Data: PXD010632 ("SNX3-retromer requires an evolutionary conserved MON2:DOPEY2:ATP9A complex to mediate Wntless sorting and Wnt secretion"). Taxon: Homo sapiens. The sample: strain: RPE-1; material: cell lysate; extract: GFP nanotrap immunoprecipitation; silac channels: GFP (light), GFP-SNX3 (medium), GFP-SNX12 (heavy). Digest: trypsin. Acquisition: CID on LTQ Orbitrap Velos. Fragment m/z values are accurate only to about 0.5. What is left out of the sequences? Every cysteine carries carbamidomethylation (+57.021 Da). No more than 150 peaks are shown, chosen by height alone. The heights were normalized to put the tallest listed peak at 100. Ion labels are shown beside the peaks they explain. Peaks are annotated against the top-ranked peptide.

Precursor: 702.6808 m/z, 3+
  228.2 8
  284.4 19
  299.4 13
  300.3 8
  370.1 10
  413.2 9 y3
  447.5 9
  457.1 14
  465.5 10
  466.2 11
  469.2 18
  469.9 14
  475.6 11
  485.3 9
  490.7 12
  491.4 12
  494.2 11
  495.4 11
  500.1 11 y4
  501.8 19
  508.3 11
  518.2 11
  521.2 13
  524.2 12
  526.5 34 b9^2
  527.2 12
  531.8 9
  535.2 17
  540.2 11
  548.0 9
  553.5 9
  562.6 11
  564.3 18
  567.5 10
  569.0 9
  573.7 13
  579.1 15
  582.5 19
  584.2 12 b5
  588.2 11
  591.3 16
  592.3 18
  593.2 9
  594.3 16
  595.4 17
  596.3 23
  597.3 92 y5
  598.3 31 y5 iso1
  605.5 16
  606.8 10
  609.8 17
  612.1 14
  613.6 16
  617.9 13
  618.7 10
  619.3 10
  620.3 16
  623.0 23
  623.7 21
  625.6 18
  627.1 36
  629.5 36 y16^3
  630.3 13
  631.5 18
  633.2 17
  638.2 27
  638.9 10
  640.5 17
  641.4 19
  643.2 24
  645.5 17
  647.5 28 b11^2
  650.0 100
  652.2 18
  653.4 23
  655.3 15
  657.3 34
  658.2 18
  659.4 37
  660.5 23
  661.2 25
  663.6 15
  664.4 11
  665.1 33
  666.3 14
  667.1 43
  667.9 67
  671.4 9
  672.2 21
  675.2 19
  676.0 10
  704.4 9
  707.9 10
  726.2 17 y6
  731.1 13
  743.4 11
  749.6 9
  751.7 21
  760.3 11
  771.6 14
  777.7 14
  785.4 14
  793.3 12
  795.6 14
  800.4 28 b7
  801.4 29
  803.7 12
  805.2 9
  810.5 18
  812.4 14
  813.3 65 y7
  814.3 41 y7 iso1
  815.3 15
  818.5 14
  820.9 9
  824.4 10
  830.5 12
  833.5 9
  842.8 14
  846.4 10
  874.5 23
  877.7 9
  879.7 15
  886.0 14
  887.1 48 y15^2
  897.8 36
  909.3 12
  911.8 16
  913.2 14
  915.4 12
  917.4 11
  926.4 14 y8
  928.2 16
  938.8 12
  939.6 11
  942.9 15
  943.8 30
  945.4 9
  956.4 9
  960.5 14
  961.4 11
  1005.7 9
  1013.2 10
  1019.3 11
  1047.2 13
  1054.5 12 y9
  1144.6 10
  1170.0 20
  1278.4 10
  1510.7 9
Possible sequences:
1) GYLNK[Label:13C(6)15N(2)]DTHDQLSEPSEVR[Label:13C(6)15N(4)] - 99%
Modified residues: a heavy SILAC label on K5 and a heavy SILAC label on R18
Formula: C76[13C]12H138N20[15N]6O33
Theoretical neutral mass: 2105.0144 Da
Share of listed intensity explained: 18%
Bonds covered: 11 of 17
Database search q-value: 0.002
From protein: Plectin (PLEC, Q15149)
Position in protein: 3964-3981
Species: Homo sapiens
Measured neutral mass: 2105.021 Da
Order taken from the database: G1-Y2, N4-K5, D6-T7, H8-D9, E16-R18